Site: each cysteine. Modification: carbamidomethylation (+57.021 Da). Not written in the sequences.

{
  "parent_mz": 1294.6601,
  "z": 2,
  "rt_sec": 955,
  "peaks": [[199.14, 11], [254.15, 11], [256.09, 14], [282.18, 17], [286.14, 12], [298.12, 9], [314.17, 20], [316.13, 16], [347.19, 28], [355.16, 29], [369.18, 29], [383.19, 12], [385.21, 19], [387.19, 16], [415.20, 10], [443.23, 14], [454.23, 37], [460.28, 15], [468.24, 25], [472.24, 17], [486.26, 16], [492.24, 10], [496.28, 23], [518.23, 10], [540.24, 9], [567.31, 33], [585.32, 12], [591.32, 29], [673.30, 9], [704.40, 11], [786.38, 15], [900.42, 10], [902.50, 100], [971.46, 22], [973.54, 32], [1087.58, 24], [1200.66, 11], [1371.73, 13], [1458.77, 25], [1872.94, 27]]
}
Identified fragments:
347.19,y3
460.28,y4
591.32,y5
704.40,y6
902.50,y8
973.54,y9
1087.58,y10
1200.66,y11
1371.73,y13
1458.77,y14
1872.94,y18
199.14,b2
314.17,b3
385.21,b4
472.24,b5
585.32,b6
454.23,b5-18
567.31,b6-18
286.14,internal VDA
298.12,internal MPS-18
316.13,internal MPS
387.19,internal DASI
415.20,internal PSMV
443.23,internal PTIM
Match: VVDASIMPSMVSGNLNAPTIMIAEK, 99%
Precursor mass error: -0.1 ppm; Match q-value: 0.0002; Stretches of unproven order: P8-V11, G13-N14, P18-T19, A23-K25

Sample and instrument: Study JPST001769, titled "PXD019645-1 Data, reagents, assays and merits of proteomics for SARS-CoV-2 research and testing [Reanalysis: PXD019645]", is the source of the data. Protease for the digest: trypsin. Note that the instrument was Orbitrap Fusion Lumos.